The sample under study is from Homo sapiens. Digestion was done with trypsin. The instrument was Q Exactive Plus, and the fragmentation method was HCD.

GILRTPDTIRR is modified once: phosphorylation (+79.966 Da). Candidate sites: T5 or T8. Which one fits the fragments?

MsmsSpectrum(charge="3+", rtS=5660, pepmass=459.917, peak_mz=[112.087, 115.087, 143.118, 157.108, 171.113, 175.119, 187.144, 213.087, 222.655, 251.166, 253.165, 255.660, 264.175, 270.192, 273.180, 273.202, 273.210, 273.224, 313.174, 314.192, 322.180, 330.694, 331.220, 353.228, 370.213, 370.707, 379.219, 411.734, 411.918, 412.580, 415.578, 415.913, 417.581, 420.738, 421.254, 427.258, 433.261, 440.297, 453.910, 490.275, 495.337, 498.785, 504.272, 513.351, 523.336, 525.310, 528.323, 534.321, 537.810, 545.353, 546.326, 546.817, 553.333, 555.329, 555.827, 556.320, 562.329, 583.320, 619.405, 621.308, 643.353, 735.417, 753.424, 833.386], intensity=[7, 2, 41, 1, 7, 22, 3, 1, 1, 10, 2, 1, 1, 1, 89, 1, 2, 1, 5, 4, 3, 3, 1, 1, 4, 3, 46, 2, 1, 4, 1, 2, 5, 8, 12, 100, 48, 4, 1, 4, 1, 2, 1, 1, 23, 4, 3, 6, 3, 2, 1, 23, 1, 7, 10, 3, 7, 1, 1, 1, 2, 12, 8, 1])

With the modification at T5, the peptide reads GILRT(+79.97)PDTIRR. y4++ at 273.180, y5++ at 330.694 and y6++ at 379.219 can be explained by T5 but not by T8.

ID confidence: confident, 99%
Explained peaks: imm(R-NH3) at 112.087, a2 at 143.118, y1-H2O at 157.108, b2 at 171.113, y1 at 175.119, int. PD at 213.087, y3++ at 222.655, y4-H2O++ at 264.175, int. LR at 270.192, y4++ at 273.180, y2-NH3 at 314.192, y5-NH3++ at 322.180, y5++ at 330.694, y2 at 331.220, y6-H2O++ at 370.213, y6-NH3++ at 370.707, y6++ at 379.219, y7-H3PO4++ at 420.738, parent-H3PO4+++ at 427.258, b4 at 440.297, parent-H2O+++ at 453.910, y8-H3PO4++ at 498.785, b5-H3PO4 at 523.336, y4-NH3 at 528.323, y4 at 545.353, b10-H3PO4++ at 553.333, y9-H3PO4++ at 555.329, int. PDTIR at 583.320, b5 at 621.308, y5-NH3 at 643.353, b7-H3PO4 at 735.417, b7 at 833.386